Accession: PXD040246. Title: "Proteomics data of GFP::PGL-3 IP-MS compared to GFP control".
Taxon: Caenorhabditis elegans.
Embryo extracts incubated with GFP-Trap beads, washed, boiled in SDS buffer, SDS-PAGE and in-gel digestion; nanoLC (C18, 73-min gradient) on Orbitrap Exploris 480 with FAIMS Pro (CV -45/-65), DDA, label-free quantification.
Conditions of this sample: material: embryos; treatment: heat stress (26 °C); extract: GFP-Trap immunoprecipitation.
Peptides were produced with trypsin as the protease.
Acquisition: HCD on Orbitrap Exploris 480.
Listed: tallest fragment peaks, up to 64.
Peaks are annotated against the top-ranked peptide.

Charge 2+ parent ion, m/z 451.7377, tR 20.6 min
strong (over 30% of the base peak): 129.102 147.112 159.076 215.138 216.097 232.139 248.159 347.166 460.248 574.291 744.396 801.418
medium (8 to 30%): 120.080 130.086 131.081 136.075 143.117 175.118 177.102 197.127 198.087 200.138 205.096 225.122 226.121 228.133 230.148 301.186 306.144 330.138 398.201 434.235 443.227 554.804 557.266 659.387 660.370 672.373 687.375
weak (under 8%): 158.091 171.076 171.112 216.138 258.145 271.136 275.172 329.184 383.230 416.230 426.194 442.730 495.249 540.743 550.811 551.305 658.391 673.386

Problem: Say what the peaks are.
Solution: 175.118 [y1] | 232.139 [y2] | 347.166 [y3] | 460.248 [y4] | 574.291 [y5] | 687.375 [y6] | 744.396 [y7] | 801.418 [y8] | 159.076 [b2] | 216.097 [b3] | 329.184 [b4] | 443.227 [b5] | 158.091 [y1-NH3] | 330.138 [y3-NH3] | 557.266 [y5-NH3] | 198.087 [b3-H2O] | 426.194 [b5-NH3] | 131.081 [a2] | 301.186 [a4] | 442.730 [precursor-H2O++] | 143.117 [int(GL-CO)] | 171.112 [int(GL)] | 200.138 [int(LN-CO)] | 228.133 [int(LN)]

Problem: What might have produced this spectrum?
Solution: TGGLNLN[+0.9840]GR
Probability: 99%
Other candidates: none

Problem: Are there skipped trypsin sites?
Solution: No missed sites.

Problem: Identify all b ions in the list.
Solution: b2, b3, b4 and b5.